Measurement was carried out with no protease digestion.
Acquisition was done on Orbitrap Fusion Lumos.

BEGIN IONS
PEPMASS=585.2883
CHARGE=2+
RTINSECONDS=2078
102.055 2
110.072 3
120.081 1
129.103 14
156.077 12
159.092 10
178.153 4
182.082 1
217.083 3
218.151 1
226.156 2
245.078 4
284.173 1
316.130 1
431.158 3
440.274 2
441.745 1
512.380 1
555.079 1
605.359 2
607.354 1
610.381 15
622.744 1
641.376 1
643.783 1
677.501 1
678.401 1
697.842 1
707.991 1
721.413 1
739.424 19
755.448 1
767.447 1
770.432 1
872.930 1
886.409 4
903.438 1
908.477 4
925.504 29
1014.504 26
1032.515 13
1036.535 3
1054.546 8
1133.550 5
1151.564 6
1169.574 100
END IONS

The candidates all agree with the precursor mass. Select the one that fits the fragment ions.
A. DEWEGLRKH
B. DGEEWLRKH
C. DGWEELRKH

A: DEWEGLRKH. Matched b and y ions by option: 11 for A, 7 for B and 6 for C.

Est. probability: 0.99
Ions assigned:
mz,ion
102.055,imm(E)
110.072,imm(H)
156.077,y1
159.092,imm(W)
217.083,a2
245.078,b2
284.173,y2
316.130,EW internal
431.158,b3
440.274,y3
610.381,y5
721.413,y6-H2O
739.424,y6
886.409,b7
908.477,y7-NH3
925.504,y7
1014.504,b8
1036.535,y8-H2O
1054.546,y8
1169.574,p